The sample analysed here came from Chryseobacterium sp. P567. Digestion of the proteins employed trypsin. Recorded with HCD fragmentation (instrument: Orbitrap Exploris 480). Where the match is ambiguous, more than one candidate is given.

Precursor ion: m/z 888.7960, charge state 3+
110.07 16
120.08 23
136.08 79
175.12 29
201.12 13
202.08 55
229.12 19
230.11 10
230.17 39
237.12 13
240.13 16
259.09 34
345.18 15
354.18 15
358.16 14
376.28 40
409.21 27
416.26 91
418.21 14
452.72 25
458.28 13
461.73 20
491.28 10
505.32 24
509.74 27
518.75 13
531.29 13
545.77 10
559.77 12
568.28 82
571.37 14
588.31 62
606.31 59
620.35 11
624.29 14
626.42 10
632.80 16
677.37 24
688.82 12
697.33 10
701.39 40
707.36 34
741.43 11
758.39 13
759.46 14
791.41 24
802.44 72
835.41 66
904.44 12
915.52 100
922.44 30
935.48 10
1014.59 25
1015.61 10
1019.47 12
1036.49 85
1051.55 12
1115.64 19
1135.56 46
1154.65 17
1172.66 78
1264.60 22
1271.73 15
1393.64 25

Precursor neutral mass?
2663.366 Da = 3 × (m/z − 1.00728).

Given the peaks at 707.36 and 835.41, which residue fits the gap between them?
The spacing of 128.05 matches glutamine (Q), whose residue mass is 128.06.

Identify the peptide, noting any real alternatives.
(tmt)-NFDTQSNVEEVGTVLTIGDGIAR - high

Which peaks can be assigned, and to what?
120.08 -> imm F | 175.12 -> y1 | 201.12 -> int(TV) | 229.12 -> int(VE) | 230.11 -> int(TQ) | 230.17 -> cleaved tag | 259.09 -> int(EE) | 358.16 -> int(VEE) | 416.26 -> y4 | 491.28 -> b2 | 531.29 -> y5 | 588.31 -> y6 | 606.31 -> b3 | 701.39 -> y7 | 707.36 -> b4 | 802.44 -> y8 | 835.41 -> b5 | 904.44 -> b6-H2O | 915.52 -> y9 | 1014.59 -> y10 | 1019.47 -> b7-NH3 | 1036.49 -> b7 | 1115.64 -> y11 | 1135.56 -> b8 | 1154.65 -> y12-H2O | 1172.66 -> y12 | 1264.60 -> b9 | 1271.73 -> y13 | 1393.64 -> b10

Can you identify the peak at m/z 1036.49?
At m/z 1036.49 the ion is b7, which denotes the first 7 residues (NFDTQSN), charge 1+.

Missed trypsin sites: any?
No missed cleavages.

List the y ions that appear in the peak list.
y1, y4, y5, y6, y7, y8, y9, y10, y11, y12 and y13.

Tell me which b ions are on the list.
b2, b3, b4, b5, b7, b8, b9 and b10.